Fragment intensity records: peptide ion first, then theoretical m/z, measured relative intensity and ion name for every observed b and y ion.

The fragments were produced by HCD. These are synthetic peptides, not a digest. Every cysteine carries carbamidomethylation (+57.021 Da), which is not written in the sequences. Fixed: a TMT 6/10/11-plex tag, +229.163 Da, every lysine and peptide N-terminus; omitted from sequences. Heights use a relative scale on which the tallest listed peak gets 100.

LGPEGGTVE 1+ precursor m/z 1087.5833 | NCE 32
picco 343.25: 76 b1
picco 400.28: 68 b2
picco 626.37: 91 b4
picco 683.39: 43 b5
picco 688.31: 17 y7
picco 740.41: 51 b6
picco 745.34: 51 y8
picco 841.46: 100 b7
picco 940.53: 88 b8

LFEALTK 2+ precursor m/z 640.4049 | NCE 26
picco 343.25: 84 b1
picco 376.28: 32 y1
picco 477.32: 46 y2
picco 490.32: 35 b2
picco 590.41: 34 y3
picco 619.37: 64 b3
picco 661.44: 70 y4
picco 690.40: 34 b4
picco 790.49: 41 y5
picco 803.49: 41 b5
picco 904.53: 22 b6
picco 937.56: 100 y6

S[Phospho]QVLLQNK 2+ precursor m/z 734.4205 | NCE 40
picco 376.28: 99 y1
picco 397.17: 43 b1
picco 472.31: 3 y6++
picco 490.32: 100 y2
picco 525.23: 4 b2
picco 618.38: 84 y3
picco 624.30: 25 b3
picco 731.46: 70 y4
picco 737.38: 13 b4
picco 844.55: 43 y5
picco 850.46: 3 b5
picco 943.61: 14 y6
picco 1071.67: 6 y7

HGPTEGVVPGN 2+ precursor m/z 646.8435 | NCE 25
picco 287.14: 100 y3
picco 367.23: 2 b1
picco 386.20: 7 y4
picco 404.71: 11 b6++
picco 454.25: 32 b7++
picco 503.78: 23 b8++
picco 751.39: 1 b5
picco 808.42: 1 b6
picco 907.48: 10 b7
picco 1006.55: 50 b8

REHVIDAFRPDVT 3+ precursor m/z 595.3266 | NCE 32
picco 110.07: 5 Imm-H
picco 120.07: 7 y1
picco 258.16: 7 b2++
picco 326.69: 18 b3++
picco 376.22: 28 b4++
picco 386.27: 4 b1
picco 431.21: 5 y4
picco 432.77: 25 b5++
picco 490.28: 100 b6++
picco 517.27: 12 y9++
picco 525.80: 9 b7++
picco 599.33: 9 b8++
picco 635.33: 14 y11++
picco 652.37: 4 b3
picco 783.42: 11 b11++
picco 805.42: 35 y7
picco 920.45: 30 y8
picco 1033.53: 19 y9

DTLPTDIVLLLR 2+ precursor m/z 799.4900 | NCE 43
picco 175.12: 94 y1
picco 288.20: 15 y2
picco 345.20: 92 b1
picco 401.29: 13 y3
picco 446.24: 100 b2
picco 514.37: 9 y4
picco 559.33: 84 b3
picco 613.44: 7 y5
picco 656.38: 2 b4
picco 726.52: 63 y6
picco 757.43: 4 b5
picco 841.55: 6 y7
picco 872.46: 74 b6
picco 942.60: 4 y8
picco 985.54: 23 b7
picco 1039.65: 38 y9
picco 1084.61: 13 b8
picco 1152.74: 8 y10
picco 1197.69: 5 b9
picco 1253.78: 17 y11
picco 1423.86: 2 b11

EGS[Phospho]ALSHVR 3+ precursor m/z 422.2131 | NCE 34
picco 175.12: 24 y1
picco 206.13: 35 y3++
picco 249.64: 40 y4++
picco 274.19: 31 y2
picco 306.18: 6 y5++
picco 359.21: 6 b1
picco 411.25: 42 y3
picco 416.23: 10 b2
picco 498.28: 100 y4
picco 611.36: 9 y5

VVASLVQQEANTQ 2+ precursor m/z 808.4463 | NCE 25
picco 147.08: 30 y1
picco 248.12: 67 y2
picco 329.24: 10 b1
picco 362.17: 21 y3
picco 428.31: 11 b2
picco 433.20: 12 y4
picco 499.34: 14 b3
picco 562.25: 7 y5
picco 586.38: 12 b4
picco 690.31: 7 y6
picco 699.46: 40 b5
picco 798.53: 100 b6
picco 818.36: 7 y7
picco 926.59: 45 b7
picco 1054.65: 25 b8
picco 1183.69: 42 b9
picco 1254.73: 46 b10
picco 1368.77: 21 b11
picco 1469.82: 4 b12

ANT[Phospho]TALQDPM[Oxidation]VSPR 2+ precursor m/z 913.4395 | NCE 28
picco 175.12: 1 y1
picco 272.17: 2 y2
picco 301.21: 3 b1
picco 359.20: 3 y3
picco 415.25: 5 b2
picco 596.26: 2 b3
picco 702.36: 48 y6
picco 768.35: 3 b5
picco 817.39: 2 y7
picco 881.43: 100 b6
picco 945.45: 3 y8
picco 1009.49: 4 b7
picco 1124.52: 25 b8
picco 1129.57: 2 y10
picco 1230.61: 6 y11

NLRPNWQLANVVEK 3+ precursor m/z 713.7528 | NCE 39
picco 307.20: 5 b3++
picco 344.21: 11 b1
picco 355.73: 1 b4++
picco 376.28: 100 y1
picco 412.75: 9 b5++
picco 457.30: 8 b2
picco 505.32: 53 y2
picco 505.79: 8 b6++
picco 569.82: 59 b7++
picco 604.39: 54 y3
picco 613.40: 7 b3
picco 626.36: 27 b8++
picco 661.88: 28 b9++
picco 703.46: 14 y4
picco 718.90: 56 b10++
picco 768.44: 12 b11++
picco 817.50: 13 y5
picco 817.97: 5 b12++
picco 824.49: 5 b5
picco 841.98: 1 y12++
picco 882.49: 4 b13++
picco 888.54: 12 y6
picco 898.52: 4 y13++
picco 1001.62: 5 y7
picco 1010.57: 2 b6
picco 1138.63: 3 b7
picco 1251.72: 2 b8
picco 1322.75: 1 b9
picco 1436.80: 2 b10

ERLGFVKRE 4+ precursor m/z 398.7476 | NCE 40
picco 148.06: 7 y1
picco 258.16: 40 b2++
picco 304.16: 15 y2
picco 331.21: 36 y3++
picco 343.21: 36 b4++
picco 359.21: 55 b1
picco 380.75: 25 y4++
picco 411.93: 45 y8+++
picco 416.75: 46 b5++
picco 430.28: 53 b7+++
picco 454.28: 26 y5++
picco 466.28: 25 b6++
picco 482.79: 100 y6++
picco 539.33: 44 y7++
picco 661.42: 9 y3
picco 685.42: 9 b4